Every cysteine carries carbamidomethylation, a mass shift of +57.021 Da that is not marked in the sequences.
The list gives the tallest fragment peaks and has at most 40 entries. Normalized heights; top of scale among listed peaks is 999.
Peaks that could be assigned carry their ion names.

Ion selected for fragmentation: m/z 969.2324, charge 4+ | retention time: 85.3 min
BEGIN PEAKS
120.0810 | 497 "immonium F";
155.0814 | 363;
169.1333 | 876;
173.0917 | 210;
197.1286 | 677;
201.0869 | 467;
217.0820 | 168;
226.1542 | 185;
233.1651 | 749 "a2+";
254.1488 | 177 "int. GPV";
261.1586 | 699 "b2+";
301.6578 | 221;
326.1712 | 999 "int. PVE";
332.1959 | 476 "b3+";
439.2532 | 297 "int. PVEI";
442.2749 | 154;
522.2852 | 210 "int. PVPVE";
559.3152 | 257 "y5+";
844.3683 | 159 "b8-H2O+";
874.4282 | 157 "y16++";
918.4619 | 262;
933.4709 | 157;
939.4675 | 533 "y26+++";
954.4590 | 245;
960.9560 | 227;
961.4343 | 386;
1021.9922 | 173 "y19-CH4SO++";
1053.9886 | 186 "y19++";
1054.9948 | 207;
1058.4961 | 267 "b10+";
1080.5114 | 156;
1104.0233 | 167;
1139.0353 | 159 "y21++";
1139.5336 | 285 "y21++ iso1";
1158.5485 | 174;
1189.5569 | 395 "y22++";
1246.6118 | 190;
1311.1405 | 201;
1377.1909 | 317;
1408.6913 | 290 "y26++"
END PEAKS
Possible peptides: {"FLAETDQGPVPVEITAVEDDHVVVDGNHM[Oxidation]LAGQNLK": 0.40, "something unlisted": 0.60}

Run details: The digestion used trypsin. Mass spectrometer: Q Exactive HF. Fragmentation method: HCD.